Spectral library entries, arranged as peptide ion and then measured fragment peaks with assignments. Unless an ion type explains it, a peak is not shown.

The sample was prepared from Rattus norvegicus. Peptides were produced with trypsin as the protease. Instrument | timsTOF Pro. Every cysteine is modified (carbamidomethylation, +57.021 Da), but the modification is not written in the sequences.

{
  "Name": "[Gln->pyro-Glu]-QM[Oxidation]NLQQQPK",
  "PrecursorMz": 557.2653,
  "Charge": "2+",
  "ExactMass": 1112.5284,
  "peak_list": [[628.3380, 100, "y5"], [373.1231, 49, "b3"], [355.2006, 37, "y3-NH3"], [483.2470, 32, "y4-NH3"], [500.2902, 30, "y4"], [855.4613, 24, "y7"], [741.4193, 20, "y6"], [742.3106, 18, "b6"], [356.1912, 16, "internal NLQ"], [611.3172, 14, "y5-NH3"], [244.1661, 13, "y2"], [257.1251, 12, "internal QQ"]]
}
Conf.: 99%

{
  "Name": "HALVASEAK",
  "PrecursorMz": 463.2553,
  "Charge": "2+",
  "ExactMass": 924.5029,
  "peak_list": [[717.4067, 100, "y7"], [788.4438, 97, "y8"], [434.2198, 58, "y4"], [421.2512, 57, "b4"], [505.2575, 52, "y5"], [304.1748, 45, "b3-H2O"], [322.1862, 42, "b3"], [604.3190, 41, "y6"], [708.3655, 37, "b7"], [690.3500, 34, "b7-H2O"], [561.3120, 29, "b6-H2O"], [579.3304, 20, "b6"], [492.2921, 20, "b5"], [779.3907, 16, "b8"], [761.3926, 14, "b8-H2O"]]
}
Conf.: 99%

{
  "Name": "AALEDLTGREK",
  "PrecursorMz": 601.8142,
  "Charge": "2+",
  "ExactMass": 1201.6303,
  "peak_list": [[818.4284, 100, "y7"], [590.3239, 88, "y5"], [703.4054, 78, "y6"], [530.7836, 37, "y9++"], [947.4677, 37, "y8"], [489.2760, 29, "y4"], [613.3113, 18, "b6"], [801.4012, 14, "y7-NH3"], [429.1958, 14, "internal ALED"], [593.3128, 13, "precursor-NH3++"], [1056.5292, 11, "b10"]]
}
Conf.: 99%

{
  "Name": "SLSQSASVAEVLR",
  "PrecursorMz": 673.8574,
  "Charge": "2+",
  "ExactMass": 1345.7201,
  "peak_list": [[844.4806, 100, "y8"], [931.5013, 96, "y9"], [587.3468, 51, "y5"], [773.4445, 47, "y7"], [521.2859, 44, "y10-H2O++"], [686.4126, 42, "y6"], [516.3071, 25, "y4"], [556.2722, 17, "b6-H2O"], [564.7982, 12, "y11-H2O++"]]
}
Conf.: 99%